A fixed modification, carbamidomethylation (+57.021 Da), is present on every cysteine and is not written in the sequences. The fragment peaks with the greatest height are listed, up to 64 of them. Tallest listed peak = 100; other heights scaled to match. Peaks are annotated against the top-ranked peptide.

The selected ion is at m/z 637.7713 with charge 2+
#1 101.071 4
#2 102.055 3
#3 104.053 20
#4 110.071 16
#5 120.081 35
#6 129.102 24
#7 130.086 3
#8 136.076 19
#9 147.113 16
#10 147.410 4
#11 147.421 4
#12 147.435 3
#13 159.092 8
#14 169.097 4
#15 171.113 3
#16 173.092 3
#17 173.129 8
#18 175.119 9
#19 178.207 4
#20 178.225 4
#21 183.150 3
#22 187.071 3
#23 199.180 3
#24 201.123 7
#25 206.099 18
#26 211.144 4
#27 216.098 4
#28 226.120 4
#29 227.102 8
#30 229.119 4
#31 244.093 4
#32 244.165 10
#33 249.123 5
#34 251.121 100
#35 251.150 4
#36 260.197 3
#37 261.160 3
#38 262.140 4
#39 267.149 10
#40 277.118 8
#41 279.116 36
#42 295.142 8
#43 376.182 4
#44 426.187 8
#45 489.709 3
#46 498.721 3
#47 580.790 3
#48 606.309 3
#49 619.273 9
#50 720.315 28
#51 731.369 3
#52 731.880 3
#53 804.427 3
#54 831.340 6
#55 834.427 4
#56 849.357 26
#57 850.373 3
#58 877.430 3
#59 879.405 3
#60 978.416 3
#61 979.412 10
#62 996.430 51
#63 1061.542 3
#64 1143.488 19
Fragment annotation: y2 (262.140), y3 (376.182), y5 (619.273), y6 (720.315), y7 (849.357), y8 (996.430), y8^2 (498.721), y9 (1143.488), b2 (279.116), b3 (426.187), y7-H2O (831.340), y8-H2O (978.416), y8-NH3 (979.412), y8-H2O^2 (489.709), a2 (251.121), internal TN (216.098), internal NE (244.093), internal FE-CO (249.123), internal FF-CO (267.149), internal FE (277.118), internal FF (295.142), imm E (102.055), imm M (104.053), imm F (120.081), y7+i (850.373)
Best match: MFFETNENKD
Estimated confidence: secure, 99%
Close rivals: -
Modified residues: none
Chemical formula: C55H79N13O20S
Calculated mass: 1273.5285 Da
Bond coverage: 7 of 9
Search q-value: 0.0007
Observed mass: 1273.528 Da
Cleavage: one end was not made by the enzyme

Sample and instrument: The sample: run type: standard; material: synthetic tryptic peptide pool. The spectra come from Orbitrap Fusion ETD, and fragmentation was by HCD. Origin: chemical peptide synthesis.